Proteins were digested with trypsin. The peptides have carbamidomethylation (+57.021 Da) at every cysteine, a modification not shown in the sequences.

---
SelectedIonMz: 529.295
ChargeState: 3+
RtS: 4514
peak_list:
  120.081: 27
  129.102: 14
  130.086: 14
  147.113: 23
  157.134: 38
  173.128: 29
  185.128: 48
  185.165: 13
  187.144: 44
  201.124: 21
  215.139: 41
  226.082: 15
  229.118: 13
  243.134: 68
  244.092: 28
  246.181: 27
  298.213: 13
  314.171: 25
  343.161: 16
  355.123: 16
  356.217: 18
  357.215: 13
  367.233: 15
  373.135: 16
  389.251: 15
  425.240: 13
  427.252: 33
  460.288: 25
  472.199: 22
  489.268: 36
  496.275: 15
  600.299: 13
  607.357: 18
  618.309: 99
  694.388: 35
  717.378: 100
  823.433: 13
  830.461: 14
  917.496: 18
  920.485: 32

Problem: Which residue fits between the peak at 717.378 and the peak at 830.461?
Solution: That is a gap of 113.083, so it matches leucine or isoleucine (L/I) (residue mass 113.084).

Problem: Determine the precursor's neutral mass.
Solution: The calculation (m/z − 1.00728) × 3 returns 1584.863 Da.

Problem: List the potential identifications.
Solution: LALELESLVENEVK [almost certain, 99%]

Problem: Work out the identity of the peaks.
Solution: 147.113 = y(1) | 246.181 = y(2) | 489.268 = y(4) | 618.309 = y(5) | 717.378 = y(6) | 830.461 = y(7) | 917.496 = y(8) | 185.128 = b(2) | 298.213 = b(3) | 427.252 = b(4) | 129.102 = y(1)-H2O | 130.086 = y(1)-NH3 | 357.215 = y(3)-H2O | 600.299 = y(5)-H2O | 157.134 = a(2) | 173.128 = int(SL-CO) | 201.124 = int(SL) | 215.139 = int(LE-CO) | 226.082 = int(EN-H2O) | 229.118 = int(VE) | 243.134 = int(LE) | 244.092 = int(EN) | 314.171 = int(ALE) | 343.161 = int(VEN) | 355.123 = int(ENE-H2O) | 356.217 = int(LEL) | 373.135 = int(ENE)

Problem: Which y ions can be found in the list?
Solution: y1, y2, y4, y5, y6, y7 and y8.

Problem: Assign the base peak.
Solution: Peak m/z 717.378 -> y(6): the last 6 residues (VENEVK), charge 1+.